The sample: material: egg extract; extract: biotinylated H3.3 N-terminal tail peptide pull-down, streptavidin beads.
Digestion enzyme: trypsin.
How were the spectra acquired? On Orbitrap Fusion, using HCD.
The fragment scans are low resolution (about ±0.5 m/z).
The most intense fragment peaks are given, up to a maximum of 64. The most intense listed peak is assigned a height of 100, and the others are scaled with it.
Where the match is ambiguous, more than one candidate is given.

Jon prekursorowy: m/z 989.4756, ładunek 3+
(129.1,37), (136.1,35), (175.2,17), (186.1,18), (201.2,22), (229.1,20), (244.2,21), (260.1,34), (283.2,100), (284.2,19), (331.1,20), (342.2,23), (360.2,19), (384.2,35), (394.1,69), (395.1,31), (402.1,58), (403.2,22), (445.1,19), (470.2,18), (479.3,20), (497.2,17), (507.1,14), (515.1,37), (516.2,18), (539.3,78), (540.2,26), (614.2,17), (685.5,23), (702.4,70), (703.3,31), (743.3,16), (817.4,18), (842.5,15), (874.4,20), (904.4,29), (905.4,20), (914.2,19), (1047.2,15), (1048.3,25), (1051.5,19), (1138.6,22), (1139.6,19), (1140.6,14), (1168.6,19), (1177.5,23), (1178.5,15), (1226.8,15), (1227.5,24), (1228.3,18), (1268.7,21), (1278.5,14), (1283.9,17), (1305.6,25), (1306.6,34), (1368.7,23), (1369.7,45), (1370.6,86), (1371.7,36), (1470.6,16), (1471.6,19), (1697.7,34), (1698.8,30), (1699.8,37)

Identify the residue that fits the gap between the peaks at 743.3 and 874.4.
The gap comes to 131.1. The residue that fits is methionine (M), residue mass 131.0.

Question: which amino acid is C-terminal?
Residue: arginine (R).

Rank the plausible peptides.
SGDAAIVEMIPGKPMCVESFSDYPPLGR [confident, 99%]

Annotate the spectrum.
{"imm. Y": 136.1, "y1": 175.2, "b3": 260.1, "b4": 331.1, "b5-H2O": 384.2, "b5": 402.1, "b5 iso1": 403.2, "b6-H2O": 497.2, "b6": 515.1, "y5": 539.3, "y5 iso1": 540.2, "b7": 614.2, "y6": 702.4, "y6 iso1": 703.3, "b8": 743.3, "y7": 817.4, "b9": 874.4, "y8": 904.4, "y8 iso1": 905.4, "y19 2+": 1047.2, "y9": 1051.5, "y10": 1138.6, "y10 iso1": 1139.6, "y21 2+": 1177.5, "y22 2+": 1226.8, "y15": 1697.7, "y15 iso1": 1698.8, "b17": 1699.8}

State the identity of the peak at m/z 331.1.
The ion b4 gives the peak at m/z 331.1; it corresponds to the first 4 residues (SGDA), charge 1+.